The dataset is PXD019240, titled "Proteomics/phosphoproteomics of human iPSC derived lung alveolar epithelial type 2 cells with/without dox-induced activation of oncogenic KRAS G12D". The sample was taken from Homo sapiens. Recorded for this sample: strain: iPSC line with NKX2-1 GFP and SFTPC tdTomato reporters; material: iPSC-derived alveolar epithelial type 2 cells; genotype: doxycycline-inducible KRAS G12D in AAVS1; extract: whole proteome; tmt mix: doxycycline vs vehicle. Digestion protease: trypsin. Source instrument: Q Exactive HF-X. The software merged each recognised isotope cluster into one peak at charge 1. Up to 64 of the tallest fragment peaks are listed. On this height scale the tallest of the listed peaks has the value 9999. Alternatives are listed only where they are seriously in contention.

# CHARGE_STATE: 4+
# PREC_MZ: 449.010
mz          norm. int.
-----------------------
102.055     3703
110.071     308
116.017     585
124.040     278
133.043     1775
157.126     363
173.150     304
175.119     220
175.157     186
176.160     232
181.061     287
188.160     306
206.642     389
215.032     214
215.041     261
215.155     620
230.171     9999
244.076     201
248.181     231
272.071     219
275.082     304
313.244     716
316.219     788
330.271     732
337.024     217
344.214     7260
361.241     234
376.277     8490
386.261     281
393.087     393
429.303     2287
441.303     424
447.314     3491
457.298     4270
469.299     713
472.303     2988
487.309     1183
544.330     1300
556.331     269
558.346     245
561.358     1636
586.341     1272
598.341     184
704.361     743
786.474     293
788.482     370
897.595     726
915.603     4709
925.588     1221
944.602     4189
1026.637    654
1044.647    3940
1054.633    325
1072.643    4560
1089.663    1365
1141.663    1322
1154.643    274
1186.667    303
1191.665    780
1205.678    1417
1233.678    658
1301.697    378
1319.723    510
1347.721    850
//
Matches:
1. (tmt)-NIEK(tmt)EC(cam)NAK(tmt) | very high
Modifications: a TMT 6/10/11-plex tag on the N-terminus, a TMT 6/10/11-plex tag on K4, carbamidomethylation on C6 and a TMT 6/10/11-plex tag on K9
Chemical formula: C68[13C]12H136N17[15N]3O23S
Calculated monoisotopic mass: 1792.0122 Da
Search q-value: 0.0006
Protein match: Splicing factor 1 (SF1, Q15637)
Location: 166-174
Organism: Homo sapiens
Neutral mass: 1792.011 Da
Fragment ions: 102.055: E immonium, 133.043: C(cam) immonium, 230.171: whole tag, 275.082: internal C(cam)N, 316.219: a1, 344.214: b1, 376.277: y1, 429.303: a2, 447.314: y2, 457.298: b2, 469.299: internal EK(tmt)-H2O, 472.303: b4^2+, 487.309: internal EK(tmt), 544.330: y3-NH3, 558.346: a3, 561.358: y3, 586.341: b3, 704.361: y4-NH3, 925.588: b4-H2O, 1044.647: a5, 1054.633: b5-H2O, 1072.643: b5